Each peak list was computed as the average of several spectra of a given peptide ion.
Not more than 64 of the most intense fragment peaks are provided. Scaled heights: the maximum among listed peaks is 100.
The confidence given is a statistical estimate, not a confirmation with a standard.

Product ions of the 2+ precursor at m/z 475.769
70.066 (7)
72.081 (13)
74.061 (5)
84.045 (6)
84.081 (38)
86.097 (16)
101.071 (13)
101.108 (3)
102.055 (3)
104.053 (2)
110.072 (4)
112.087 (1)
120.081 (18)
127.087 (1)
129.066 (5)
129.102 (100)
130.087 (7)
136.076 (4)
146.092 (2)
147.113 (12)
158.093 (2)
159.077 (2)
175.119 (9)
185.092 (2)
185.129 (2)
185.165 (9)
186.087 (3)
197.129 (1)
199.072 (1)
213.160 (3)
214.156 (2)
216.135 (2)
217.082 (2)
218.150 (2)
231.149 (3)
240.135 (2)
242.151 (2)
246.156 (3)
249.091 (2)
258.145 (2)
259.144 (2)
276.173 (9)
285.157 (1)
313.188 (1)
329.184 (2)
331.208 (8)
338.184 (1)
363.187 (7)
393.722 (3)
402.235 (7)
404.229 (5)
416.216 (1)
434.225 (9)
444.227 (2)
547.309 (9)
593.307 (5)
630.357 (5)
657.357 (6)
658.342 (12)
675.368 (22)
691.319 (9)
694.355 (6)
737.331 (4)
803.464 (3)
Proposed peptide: FKQIASEK [99%]
Modifications: none; Elemental formula: C43H71N11O13; Intensity explained: 60%
Interpreted peaks: 147.113 is y1, 363.187 is y3, 434.225 is y4, 547.309 is y5, 803.464 is y7, 402.235 is y7^2, 276.173 is b2, 404.229 is b3, 129.102 is y1-H2O, 130.087 is y1-NH3, 258.145 is y2-H2O, 416.216 is y4-H2O, 259.144 is b2-NH3, 313.188 is int. QIA, 84.045 is immonium E-H2O, 84.081 is immonium K-NH3, 86.097 is immonium L/I, 101.071 is immonium Q, 101.108 is immonium K, 102.055 is immonium E, 120.081 is immonium F

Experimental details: Derived from Escherichia coli. Fragmented using HCD.